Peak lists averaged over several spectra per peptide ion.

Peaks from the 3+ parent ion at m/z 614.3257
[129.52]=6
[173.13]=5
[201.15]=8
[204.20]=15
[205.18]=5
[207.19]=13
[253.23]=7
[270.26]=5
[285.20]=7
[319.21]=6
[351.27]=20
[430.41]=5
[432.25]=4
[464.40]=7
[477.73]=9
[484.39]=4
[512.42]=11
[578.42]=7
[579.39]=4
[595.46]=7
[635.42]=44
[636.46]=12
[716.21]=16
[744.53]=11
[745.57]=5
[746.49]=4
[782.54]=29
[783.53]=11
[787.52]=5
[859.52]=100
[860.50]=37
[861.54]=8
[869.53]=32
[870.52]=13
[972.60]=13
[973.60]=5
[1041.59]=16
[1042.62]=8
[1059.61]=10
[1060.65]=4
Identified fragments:
y2: 204.20
y3: 351.27
y4: 464.40
y5: 578.42
y6: 635.42
y7: 782.54
y8: 869.53
b2: 270.26
b4: 512.42
b6: 744.53
b7: 859.52
b7^2+: 430.41
b8: 972.60
b9: 1059.61
b2-NH3: 253.23
b8-H2O^2+: 477.73
b9-H2O: 1041.59
a4: 484.39
y6 isotope: 636.46
b6 isotope: 745.57
y7 isotope: 783.53
b7 isotope: 860.50
y8 isotope: 870.52
b8 isotope: 973.60
b9 isotope: 1060.65
Candidate: IRLETMDLSFGNLFGK
Assignment confidence: 99%
Modifications: none
Elemental formula: C83H133N21O24S
Explained intensity: 80%
Backbone bonds with an ion: 11 of 15
Order not fixed by the main ion series: I1-R2, L3-E4, T5-M6, G15-K16

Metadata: The sample analysed here came from Zea mays. Acquired with HCD fragmentation. Fragments were measured at unit resolution, so match them within 0.5 m/z.